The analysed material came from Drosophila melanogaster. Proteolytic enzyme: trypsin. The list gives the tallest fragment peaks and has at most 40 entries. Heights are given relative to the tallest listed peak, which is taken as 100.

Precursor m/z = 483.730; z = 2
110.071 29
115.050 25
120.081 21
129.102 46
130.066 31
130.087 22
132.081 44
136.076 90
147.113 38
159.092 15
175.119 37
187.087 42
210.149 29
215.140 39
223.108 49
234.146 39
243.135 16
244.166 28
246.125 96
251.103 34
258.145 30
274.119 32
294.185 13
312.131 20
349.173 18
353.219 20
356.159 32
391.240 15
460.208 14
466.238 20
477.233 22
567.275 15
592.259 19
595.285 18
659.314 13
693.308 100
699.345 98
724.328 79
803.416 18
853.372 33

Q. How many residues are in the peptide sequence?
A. Peptide length = 7 residues.

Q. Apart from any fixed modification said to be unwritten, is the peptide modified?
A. Modifications to report: none.

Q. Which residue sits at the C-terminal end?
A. Arginine [R].

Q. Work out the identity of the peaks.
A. y1 (175.12); y3 (466.24); y4 (595.29); y5 (724.33); y6 (853.37); b2 (243.14); a2 (215.14); imm. Y (136.08)

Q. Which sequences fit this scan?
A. LEEEYQR
Confidence in the match: 99%

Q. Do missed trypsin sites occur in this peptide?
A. Missed sites: 0.